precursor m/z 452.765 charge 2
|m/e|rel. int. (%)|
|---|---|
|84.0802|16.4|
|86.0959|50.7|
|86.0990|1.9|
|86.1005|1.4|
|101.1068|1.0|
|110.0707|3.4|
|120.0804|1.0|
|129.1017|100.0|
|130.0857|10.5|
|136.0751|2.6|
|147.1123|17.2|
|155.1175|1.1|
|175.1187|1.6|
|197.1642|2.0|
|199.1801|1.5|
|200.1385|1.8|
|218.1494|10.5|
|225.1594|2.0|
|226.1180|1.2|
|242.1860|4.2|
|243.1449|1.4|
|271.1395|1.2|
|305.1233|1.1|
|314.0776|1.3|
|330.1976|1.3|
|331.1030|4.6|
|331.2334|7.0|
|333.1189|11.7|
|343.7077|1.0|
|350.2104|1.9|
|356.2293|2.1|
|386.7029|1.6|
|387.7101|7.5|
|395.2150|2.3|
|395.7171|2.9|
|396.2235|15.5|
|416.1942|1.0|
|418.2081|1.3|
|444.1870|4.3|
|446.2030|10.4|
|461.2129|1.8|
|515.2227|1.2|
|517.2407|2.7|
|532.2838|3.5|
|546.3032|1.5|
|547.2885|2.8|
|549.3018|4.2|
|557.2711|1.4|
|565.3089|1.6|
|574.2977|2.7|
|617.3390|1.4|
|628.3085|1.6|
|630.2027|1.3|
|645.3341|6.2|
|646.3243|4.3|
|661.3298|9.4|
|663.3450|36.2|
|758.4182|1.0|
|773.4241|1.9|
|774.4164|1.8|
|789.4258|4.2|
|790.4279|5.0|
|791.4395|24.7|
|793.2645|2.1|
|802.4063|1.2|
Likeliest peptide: IKNW(+31.99)LAK (90%)
Explained intensity: 80%; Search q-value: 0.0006; Order taken from the database: none
Assignments: 147.11 is y1; 218.15 is y2; 331.23 is y3; 549.30 is y4; 663.35 is y5; 791.44 is y6; 396.22 is y6^2+; 242.19 is b2; 356.23 is b3; 574.30 is b4; 758.42 is b6; 129.10 is y1-18; 130.09 is y1-17; 200.14 is y2-18; 646.32 is y5-17; 774.42 is y6-17; 387.71 is y6-17^2+; 225.16 is b2-17; 557.27 is b4-17; 546.30 is a4; 243.14 is int(KN); 305.12 is int(NW(+31.99)-28); 333.12 is int(NW(+31.99)); 446.20 is int(NW(+31.99)L); 461.21 is int(KNW(+31.99)); 517.24 is int(NW(+31.99)LA); 84.08 is imm(K-17); 86.10 is imm(L/I); 101.11 is imm(K)

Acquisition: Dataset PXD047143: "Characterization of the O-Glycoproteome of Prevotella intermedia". Source organism: Prevotella intermedia ATCC 25611 = DSM 20706. Conditions of this sample: strain: ATCC 25611. The proteins had been digested by trypsin. These spectra were measured on Orbitrap Fusion Lumos.